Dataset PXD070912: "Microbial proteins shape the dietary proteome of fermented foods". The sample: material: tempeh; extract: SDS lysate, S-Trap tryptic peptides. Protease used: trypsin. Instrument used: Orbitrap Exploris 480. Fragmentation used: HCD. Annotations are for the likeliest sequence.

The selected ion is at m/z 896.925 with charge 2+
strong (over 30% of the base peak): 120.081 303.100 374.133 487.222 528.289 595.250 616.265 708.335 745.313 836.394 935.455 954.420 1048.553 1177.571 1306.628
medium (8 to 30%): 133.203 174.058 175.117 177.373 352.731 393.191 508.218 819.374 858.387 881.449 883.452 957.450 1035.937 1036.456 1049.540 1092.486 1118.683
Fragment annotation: 175.12 y1 +R, 393.19 y3 +SM, 508.22 y4 +D, 595.25 y5 +S, 708.34 y6 +L, 836.39 y7 +Q, 935.46 y8 +V, 1048.55 y9 +L, 1177.57 y10 +E, 1306.63 y11 +E, 174.06 b1 +[Acetyl]-M, 303.10 b2 +E, 374.13 b3 +A, 487.22 b4 +I, 616.27 b5 +E, 745.31 b6 +E, 858.39 b7 +L, 957.45 b8 +V, 819.37 y7-NH3
Proposed sequence: [Acetyl]-MEAIEELVQLSDSMR
Match confidence: almost certain, 99%
Other candidates: nothing close
Calculated monoisotopic mass: 1791.8383 Da
Cleavages seen: 13 of 14